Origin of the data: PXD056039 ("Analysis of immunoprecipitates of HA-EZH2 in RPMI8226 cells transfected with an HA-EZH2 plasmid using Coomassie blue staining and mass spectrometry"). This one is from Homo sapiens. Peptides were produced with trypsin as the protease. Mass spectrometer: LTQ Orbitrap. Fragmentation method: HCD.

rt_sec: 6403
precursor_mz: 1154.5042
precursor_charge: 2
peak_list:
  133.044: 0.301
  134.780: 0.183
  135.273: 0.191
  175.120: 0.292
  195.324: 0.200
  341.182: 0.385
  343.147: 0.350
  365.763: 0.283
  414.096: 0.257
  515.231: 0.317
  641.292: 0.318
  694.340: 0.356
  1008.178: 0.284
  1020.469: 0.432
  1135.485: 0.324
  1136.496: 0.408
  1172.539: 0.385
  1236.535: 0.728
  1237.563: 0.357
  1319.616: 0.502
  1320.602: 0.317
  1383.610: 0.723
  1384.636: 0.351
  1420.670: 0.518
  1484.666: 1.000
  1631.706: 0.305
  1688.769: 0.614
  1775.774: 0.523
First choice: LSC(+57.02)ATSGFTFTDYYM(+15.99)SWVR, 99%
PTMs: carbamidomethylation on C3 and oxidation on M15 | Theoretical neutral mass: 2306.9976 Da | Share of listed intensity explained: 67% | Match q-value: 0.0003 | Precursor neutral mass: 2306.994 Da | Order not shown by the fragments: L1-T5, M15-V18
Fragment matches:
y1+ 175.120
y5+ 694.340
y7+ 1020.469
y8+ 1135.485
y9+ 1236.535
y10+ 1383.610
y11+ 1484.666
y12+ 1631.706
y13+ 1688.769
y14+ 1775.774
y9-CH4SO+ 1172.539
y10-CH4SO+ 1319.616
b3-H2O+ 343.147
b5-H2O+ 515.231
C(cam) immonium 133.044
y8+ isotope 1136.496